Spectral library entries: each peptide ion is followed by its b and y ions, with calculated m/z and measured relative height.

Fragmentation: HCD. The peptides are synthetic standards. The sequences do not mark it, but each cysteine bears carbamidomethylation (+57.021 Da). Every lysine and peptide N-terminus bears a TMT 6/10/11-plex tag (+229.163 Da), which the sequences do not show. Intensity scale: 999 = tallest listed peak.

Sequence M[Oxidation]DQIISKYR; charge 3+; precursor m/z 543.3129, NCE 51
175.119=999 (y1), 338.182=166 (y2),
348.224=51 (y3^2+), 377.206=38 (b1),
391.740=51 (y4^2+), 448.282=64 (y5^2+),
492.233=102 (b2), 504.824=26 (y6^2+),
568.853=64 (y7^2+), 620.291=90 (b3),
626.367=141 (y8^2+), 782.472=295 (y4),
895.556=154 (y5), 1008.640=51 (y6)

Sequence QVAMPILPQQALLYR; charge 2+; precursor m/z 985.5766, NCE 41
175.119=190 (y1), 338.182=50 (y2),
358.229=999 (b1), 451.266=50 (y3),
457.297=629 (b2), 528.334=819 (b3),
564.350=40 (y4), 635.388=50 (y5),
659.375=410 (b4), 756.428=40 (b5),
757.432=10 (y13^2+), 763.446=30 (y6),
869.512=140 (b6), 891.505=10 (y7),
982.596=100 (b7), 988.557=150 (y8),
1101.641=50 (y9), 1214.726=20 (y10),
1311.778=220 (y11), 1442.819=40 (y12),
1513.856=40 (y13), 1612.924=20 (y14)

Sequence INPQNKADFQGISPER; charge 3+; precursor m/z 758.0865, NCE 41
175.119=869 (y1), 343.254=769 (b1),
401.214=340 (y3), 457.297=999 (b2),
488.246=270 (y4), 554.350=70 (b3),
577.358=140 (b6^2+), 601.330=60 (y5),
612.877=70 (b7^2+), 658.352=350 (y6),
670.390=659 (b8^2+), 682.409=110 (b4),
738.904=30 (y11^2+), 743.925=100 (b9^2+),
786.410=160 (y7), 795.925=60 (y12^2+),
796.451=170 (b5), 807.954=140 (b10^2+),
836.465=230 (b11^2+), 859.955=30 (y13^2+),
893.007=30 (b12^2+), 908.481=260 (y14^2+),
933.479=859 (y8), 936.523=30 (b13^2+),
965.503=110 (y15^2+), 1048.506=130 (y9),
1119.543=150 (y10)

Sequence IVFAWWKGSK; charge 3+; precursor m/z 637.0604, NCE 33
343.254=809 (b1), 376.276=190 (y1),
439.297=300 (y4^2+), 442.323=470 (b2),
463.308=100 (y2), 520.329=559 (y3),
532.337=410 (y5^2+), 589.391=200 (b3),
625.377=509 (y6^2+), 660.428=350 (b4),
660.895=390 (y7^2+), 695.426=460 (b7^2+),
723.937=50 (b8^2+), 734.429=589 (y8^2+),
767.453=50 (b9^2+), 783.964=999 (y9^2+),
846.508=170 (b5), 1063.666=50 (y5)

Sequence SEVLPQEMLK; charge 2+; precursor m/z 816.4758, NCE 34
317.202=110 (b1), 376.276=470 (y1),
446.245=500 (b2), 487.781=50 (y6^2+),
489.360=160 (y2), 544.323=80 (y7^2+),
545.313=789 (b3), 620.400=170 (y3),
658.397=999 (b4), 749.443=130 (y4),
755.450=30 (b5), 877.501=60 (y5),
883.509=40 (b6), 974.554=969 (y6),
1012.551=100 (b7), 1087.638=180 (y7),
1143.592=70 (b8), 1186.707=60 (y8),
1256.676=30 (b9), 1315.749=20 (y9)